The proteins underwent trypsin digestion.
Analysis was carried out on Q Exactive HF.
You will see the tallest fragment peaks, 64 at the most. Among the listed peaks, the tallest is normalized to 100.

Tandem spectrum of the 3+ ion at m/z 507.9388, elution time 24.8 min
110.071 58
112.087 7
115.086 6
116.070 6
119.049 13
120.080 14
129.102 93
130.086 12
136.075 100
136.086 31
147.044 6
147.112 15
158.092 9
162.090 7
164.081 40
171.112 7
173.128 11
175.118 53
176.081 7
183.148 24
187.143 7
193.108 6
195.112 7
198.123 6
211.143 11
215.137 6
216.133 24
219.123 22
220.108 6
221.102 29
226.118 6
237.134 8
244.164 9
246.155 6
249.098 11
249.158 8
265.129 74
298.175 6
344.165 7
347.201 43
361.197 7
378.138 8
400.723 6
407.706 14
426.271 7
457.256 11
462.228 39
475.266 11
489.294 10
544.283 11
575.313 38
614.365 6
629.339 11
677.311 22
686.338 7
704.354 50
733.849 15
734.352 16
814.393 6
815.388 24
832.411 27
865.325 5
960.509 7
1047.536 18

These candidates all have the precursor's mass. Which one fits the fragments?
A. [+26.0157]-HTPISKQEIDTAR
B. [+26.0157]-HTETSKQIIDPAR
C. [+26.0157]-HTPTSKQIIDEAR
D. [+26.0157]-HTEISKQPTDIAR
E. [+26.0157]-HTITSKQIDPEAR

The answer is A. The b and y ions that match come to 13 for A, 5 for B, 5 for C, 7 for D and 5 for E.

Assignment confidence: strong, 90%
Fragment assignments:
H immonium 110.071
R-NH3 immonium 112.087
a1 136.086
y1-NH3 158.092
b1 164.081
y1 175.118
internal-PI-CO 183.148
internal-SK-H2O 198.123
internal-PI 211.143
internal-SK 216.133
a2 237.134
y2 246.155
b2 265.129
internal-PIS 298.175
y6-NH3 2+ 344.165
y3 347.201
b7-H2O 2+ 400.723
y7-H2O 2+ 407.706
internal-PISK 426.271
b4-H2O 457.256
y4 462.228
b4 475.266
b5-H2O 544.283
y5 575.313
y11 2+ 629.339
y6-H2O 686.338
y6 704.354
y7-NH3 815.388
y7 832.411
y8 960.509
y9 1047.536